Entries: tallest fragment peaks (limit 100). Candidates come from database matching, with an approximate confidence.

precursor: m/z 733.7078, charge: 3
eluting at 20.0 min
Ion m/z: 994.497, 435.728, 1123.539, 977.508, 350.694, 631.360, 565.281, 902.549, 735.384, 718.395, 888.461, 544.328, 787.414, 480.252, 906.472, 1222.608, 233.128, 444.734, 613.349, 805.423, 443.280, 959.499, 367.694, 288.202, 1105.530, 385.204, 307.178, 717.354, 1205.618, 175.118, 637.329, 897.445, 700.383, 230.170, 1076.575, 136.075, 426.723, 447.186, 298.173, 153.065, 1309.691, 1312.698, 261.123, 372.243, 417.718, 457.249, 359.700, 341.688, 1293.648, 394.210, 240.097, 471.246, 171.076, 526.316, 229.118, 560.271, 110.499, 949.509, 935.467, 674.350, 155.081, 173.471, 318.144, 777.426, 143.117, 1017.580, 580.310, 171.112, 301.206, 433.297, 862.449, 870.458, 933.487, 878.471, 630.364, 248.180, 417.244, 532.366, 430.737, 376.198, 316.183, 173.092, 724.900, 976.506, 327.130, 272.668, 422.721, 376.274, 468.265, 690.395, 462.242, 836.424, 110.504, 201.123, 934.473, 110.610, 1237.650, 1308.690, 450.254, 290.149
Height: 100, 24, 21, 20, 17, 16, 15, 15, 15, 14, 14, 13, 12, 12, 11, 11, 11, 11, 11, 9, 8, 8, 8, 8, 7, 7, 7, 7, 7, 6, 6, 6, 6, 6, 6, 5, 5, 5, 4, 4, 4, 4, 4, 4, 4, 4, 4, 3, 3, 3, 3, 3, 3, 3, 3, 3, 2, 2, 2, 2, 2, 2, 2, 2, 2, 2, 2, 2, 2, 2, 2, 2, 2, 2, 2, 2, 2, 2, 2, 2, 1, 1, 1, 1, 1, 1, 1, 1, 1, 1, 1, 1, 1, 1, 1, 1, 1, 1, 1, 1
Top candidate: [+229.1629]-AAATSSSTAVEPYPGYELR
Assignment confidence: near certain, 99%
Mods: a TMT 6/10/11-plex tag on the N-terminus
Mass error: -1.9 ppm
Bond coverage: 18 of 18
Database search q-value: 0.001
Protein match: NADH-ubiquinone oxidoreductase-like protein (CTHT_0046020, G0S9I6)
Location: 40-58
Cleavage: one end was not made by the enzyme
Labelled peaks: 175.118 [y1 +R], 288.202 [y2 +L], 417.244 [y3 +E], 580.310 [y4 +Y], 637.329 [y5 +G], 367.694 [y6 2+ +P], 897.445 [y7 +Y], 994.497 [y8 +P], 1123.539 [y9 +E], 1222.608 [y10 +V], 1293.648 [y11 +A], 301.206 [b1 +[+229.1629]-A], 372.243 [b2 +A], 443.280 [b3 +A], 544.328 [b4 +T], 631.360 [b5 +S], 718.395 [b6 +S], 805.423 [b7 +S], 906.472 [b8 +T], 977.508 [b9 +A], 1076.575 [b10 +V], 1205.618 [b11 +E], 717.354 [y6-NH3], 1105.530 [y9-H2O], 526.316 [b4-H2O], 613.349 [b5-H2O], 700.383 [b6-H2O], 787.414 [b7-H2O], 888.461 [b8-H2O], 959.499 [b9-H2O], 690.395 [a6], 777.426 [a7], 878.471 [a8], 949.509 [a9], 143.117 [int. AV-CO], 155.081 [int. PG], 171.112 [int. AV], 173.092 [int. AT], 201.123 [int. VE-CO], 229.118 [int. VE], 233.128 [int. PY-CO], 261.123 [int. PY], 318.144 [int. YPG], 447.186 [int. PGYE], 560.271 [int. PGYEL], 136.075 [immonium Y], 230.170 [whole tag]

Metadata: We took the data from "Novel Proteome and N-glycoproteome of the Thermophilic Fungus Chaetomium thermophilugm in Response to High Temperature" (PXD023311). Sample source (organism): Thermochaetoides thermophila. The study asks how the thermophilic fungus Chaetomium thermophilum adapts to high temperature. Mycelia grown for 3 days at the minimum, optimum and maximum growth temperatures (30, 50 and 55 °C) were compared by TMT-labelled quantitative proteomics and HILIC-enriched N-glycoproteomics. Sample conditions: strain: CGMCC 3.17990; material: mycelium; medium: CCM medium; time: 3 days growth; temperature: 30, 50 and 55 °C mixed in one TMT set; fraction: 13. The protease here was trypsin. Data were collected with HCD fragmentation on Q Exactive Plus.